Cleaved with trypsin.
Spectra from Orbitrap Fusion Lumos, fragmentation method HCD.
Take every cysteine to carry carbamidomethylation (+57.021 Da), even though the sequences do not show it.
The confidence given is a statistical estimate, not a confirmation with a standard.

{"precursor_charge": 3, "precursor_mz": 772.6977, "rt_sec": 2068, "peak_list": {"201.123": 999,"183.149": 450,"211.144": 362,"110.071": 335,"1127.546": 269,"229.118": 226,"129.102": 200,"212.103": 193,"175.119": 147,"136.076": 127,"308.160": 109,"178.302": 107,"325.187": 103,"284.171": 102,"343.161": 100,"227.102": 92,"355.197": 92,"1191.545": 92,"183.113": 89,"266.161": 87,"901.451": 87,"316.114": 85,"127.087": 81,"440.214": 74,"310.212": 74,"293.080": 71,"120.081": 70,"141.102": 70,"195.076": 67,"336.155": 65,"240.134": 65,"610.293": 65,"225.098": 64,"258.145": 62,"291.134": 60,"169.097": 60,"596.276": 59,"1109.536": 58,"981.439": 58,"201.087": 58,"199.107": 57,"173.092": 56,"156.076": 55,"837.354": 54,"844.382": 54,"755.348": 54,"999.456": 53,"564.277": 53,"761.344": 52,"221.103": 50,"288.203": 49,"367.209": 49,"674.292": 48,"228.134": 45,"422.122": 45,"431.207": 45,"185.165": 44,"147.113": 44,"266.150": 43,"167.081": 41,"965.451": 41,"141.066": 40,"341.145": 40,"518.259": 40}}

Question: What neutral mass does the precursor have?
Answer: First m/z − 1.00728, then × 3: 2315.071 Da.

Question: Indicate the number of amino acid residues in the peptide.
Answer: Residue count: 20.

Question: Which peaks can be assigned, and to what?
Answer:
y1 147.11
y2 284.17
y3 431.21
y5 674.29
y6 837.35
y7 965.45
y9 1191.55
y9++ 596.28
b2 229.12
b3 343.16
b4 440.21
y1-H2O 129.10
y2-H2O 266.16
y3-CH4SO 367.21
y5-CH4SO 610.29
y7-CH4SO 901.45
y9-CH4SO 1127.55
y9-CH4SO++ 564.28
a2 201.12
internal VGT-H2O 240.13
internal VGT 258.15
internal PLV 310.21
internal AED 316.11
internal LNP 325.19
internal PEK 355.20
internal PEKY 518.26
internal PEKYNE 761.34
immonium H 110.07
immonium Y 136.08

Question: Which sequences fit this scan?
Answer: {"DLNPLVGTAEDPEKYNEM(+15.99)HK": "99%"}

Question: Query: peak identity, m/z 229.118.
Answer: m/z 229.118 is identified as b2, representing the first 2 residues (DL), charge 1+.

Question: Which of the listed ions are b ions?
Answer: b2, b3 and b4.